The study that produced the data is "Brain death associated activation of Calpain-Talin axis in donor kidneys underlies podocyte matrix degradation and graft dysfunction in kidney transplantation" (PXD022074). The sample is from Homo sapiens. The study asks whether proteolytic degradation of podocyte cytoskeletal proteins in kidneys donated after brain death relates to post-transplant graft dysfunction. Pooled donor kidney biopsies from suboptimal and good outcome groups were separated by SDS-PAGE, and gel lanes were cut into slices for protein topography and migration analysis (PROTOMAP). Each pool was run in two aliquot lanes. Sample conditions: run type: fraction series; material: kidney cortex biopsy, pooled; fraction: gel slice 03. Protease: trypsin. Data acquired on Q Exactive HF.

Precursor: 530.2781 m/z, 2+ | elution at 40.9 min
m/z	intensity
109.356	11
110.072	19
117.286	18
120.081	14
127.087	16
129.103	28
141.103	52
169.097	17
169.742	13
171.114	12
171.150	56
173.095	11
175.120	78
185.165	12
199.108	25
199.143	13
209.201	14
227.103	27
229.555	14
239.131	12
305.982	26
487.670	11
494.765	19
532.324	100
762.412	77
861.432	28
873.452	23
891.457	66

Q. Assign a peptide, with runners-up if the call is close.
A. APETEPFLR
Reliability: 99%

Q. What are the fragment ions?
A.
m/z 532.324: y4
m/z 175.120: y1
m/z 762.412: y6
m/z 891.457: y7
m/z 141.103: a2
m/z 227.103: internal-PE
m/z 199.108: internal-PE-28
m/z 873.452: y7-18
m/z 494.765: y8^2
m/z 169.097: b2
m/z 120.081: Imm-F

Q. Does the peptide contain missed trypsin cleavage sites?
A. No, none.

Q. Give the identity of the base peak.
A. For m/z 532.324, the assignment is y4: the last 4 residues (PFLR), charge 1+.

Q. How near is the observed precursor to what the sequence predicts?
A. We calculate m/z 530.2771, so the error is +1.9 ppm.

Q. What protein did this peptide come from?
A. ATP-binding cassette sub-family C member 6 (ABCC6, O95255), residues 282 to 290.